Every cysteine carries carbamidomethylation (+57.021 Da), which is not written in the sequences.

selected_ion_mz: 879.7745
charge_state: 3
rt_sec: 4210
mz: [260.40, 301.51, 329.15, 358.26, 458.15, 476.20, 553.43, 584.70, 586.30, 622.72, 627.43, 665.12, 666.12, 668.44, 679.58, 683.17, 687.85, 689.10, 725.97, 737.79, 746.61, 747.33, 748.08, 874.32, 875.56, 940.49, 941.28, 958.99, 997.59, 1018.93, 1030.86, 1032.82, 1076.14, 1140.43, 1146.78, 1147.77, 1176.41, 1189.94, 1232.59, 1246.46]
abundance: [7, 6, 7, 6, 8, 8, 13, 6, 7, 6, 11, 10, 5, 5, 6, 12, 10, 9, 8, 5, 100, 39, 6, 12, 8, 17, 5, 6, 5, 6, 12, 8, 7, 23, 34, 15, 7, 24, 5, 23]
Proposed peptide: GYLEDRRPNSMGDPYQIASQVLK
Certainty: very likely
Modifications: none
Formula: C114H181N33O37S
Monoisotopic mass: 2636.3017 Da
Mass error: -0.0 ppm
Cleavages seen: 8 of 22
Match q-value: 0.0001
Observed mass: 2636.302 Da
Residues whose order the peaks leave open: G1-D5, R6-D13, P14-Q16, A18-S19
Identified fragments: b_13++ = 746.61 | y_10+ = 1146.78 | b_21++ = 1189.94 | b_20++ = 1140.43 | b_22++ = 1246.46 | b_16++ = 940.49 | y_10+ 13C = 1147.77 | y_18++ = 1030.86 | y_6-H2O+ or b_16+++ = 627.43 | y_18+++ = 687.85 | b_17+++ = 665.12 | y_2+ = 260.40 | b_19++ = 1076.14

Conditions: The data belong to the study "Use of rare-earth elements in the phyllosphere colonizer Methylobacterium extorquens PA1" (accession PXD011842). The material is from Methylorubrum extorquens PA1. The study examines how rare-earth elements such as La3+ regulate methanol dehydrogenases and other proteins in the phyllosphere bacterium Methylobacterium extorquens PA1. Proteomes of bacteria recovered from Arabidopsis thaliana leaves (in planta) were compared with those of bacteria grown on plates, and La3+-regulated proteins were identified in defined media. The proteins had been digested by trypsin. These are HCD spectra acquired on Orbitrap Fusion. Expect fragment mass errors of up to 0.5 m/z.